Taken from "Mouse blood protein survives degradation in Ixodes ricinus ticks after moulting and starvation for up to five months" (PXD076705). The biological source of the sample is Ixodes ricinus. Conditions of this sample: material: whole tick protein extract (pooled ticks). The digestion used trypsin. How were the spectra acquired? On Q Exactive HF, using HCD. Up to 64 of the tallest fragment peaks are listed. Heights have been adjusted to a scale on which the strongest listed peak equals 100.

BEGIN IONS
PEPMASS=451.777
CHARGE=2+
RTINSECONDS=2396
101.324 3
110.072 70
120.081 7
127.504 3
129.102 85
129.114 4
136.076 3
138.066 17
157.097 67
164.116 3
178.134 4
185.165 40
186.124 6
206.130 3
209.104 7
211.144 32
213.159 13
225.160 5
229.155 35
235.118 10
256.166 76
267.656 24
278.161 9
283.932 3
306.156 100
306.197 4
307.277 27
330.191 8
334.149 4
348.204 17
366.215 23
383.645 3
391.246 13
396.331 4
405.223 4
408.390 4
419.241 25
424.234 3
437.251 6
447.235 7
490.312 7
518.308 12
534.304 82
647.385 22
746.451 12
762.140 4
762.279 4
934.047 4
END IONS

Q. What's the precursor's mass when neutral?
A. M = (m/z − 1.00728) × 2 = 901.539 Da.

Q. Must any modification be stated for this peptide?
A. The answer is no.

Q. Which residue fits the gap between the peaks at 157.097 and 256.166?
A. A difference of 99.069 is observed; it matches valine (V), residue mass 99.068.

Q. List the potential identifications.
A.
1) GVVLPAHPL, probability 99%

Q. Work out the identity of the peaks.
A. 229.155 -> y2, 366.215 -> y3, 437.251 -> y4, 534.304 -> y5, 267.656 -> y5²⁺, 647.385 -> y6, 746.451 -> y7, 157.097 -> b2, 256.166 -> b3, 211.144 -> y2-H2O, 348.204 -> y3-H2O, 419.241 -> y4-H2O, 129.102 -> a2, 185.165 -> int. VL-CO, 209.104 -> int. AH, 213.159 -> int. VL, 235.118 -> int. HP, 306.156 -> int. PAH, 110.072 -> imm H

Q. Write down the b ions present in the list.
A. b2 and b3.

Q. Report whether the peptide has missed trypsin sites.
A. Count: 0.

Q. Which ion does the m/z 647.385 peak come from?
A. At m/z 647.385 the ion is y6, which denotes the last 6 residues (LPAHPL), charge 1+.